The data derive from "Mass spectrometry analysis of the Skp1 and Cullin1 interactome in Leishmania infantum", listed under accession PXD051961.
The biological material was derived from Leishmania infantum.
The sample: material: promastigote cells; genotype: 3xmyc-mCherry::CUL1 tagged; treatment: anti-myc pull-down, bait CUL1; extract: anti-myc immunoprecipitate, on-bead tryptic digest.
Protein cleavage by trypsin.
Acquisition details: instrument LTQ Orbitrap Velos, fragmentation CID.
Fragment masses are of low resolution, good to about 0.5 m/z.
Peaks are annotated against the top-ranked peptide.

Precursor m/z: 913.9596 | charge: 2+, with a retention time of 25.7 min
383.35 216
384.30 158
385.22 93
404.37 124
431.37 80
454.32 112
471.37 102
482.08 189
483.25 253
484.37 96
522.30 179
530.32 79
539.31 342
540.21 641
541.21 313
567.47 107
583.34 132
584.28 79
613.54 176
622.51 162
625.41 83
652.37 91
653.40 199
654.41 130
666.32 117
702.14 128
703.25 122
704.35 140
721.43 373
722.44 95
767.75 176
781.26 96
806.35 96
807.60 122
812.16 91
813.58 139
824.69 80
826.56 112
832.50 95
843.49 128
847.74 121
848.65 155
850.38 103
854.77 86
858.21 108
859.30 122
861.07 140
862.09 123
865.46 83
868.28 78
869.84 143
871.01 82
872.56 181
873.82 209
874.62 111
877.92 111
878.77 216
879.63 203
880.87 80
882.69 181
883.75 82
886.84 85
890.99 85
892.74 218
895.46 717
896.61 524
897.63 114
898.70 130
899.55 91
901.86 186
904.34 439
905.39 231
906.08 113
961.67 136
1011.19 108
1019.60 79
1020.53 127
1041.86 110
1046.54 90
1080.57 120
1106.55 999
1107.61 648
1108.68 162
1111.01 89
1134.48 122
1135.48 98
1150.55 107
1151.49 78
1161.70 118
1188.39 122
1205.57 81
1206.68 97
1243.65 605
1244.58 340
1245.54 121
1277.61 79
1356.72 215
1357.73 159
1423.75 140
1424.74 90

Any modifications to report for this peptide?
No, there is none to report.

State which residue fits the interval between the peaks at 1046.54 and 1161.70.
The gap comes to 115.16. The residue that fits is aspartate (D), residue mass 115.03.

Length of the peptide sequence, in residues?
17 residues long.

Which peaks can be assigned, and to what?
y4 = 404.37, y6 = 666.32, y7 = 781.26, y10 = 1106.55, y11 = 1243.65, y11++ = 622.51, y12 = 1356.72, y15++ = 813.58, b5 = 471.37, b7 = 721.43, b10 = 1046.54, b11 = 1161.70, b13 = 1423.75, b5-NH3 = 454.32, b6-NH3 = 567.47, b7-NH3 = 704.35, b7 isotope = 722.44, y10 isotope = 1107.61, y11 isotope = 1244.58, y12 isotope = 1357.73, b13 isotope = 1424.74

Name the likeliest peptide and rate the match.
1. NSGLVIHPVEDFDSAAR - 99%

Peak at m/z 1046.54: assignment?
The ion b10 accounts for m/z 1046.54: the first 10 residues (NSGLVIHPVE), charge 1+.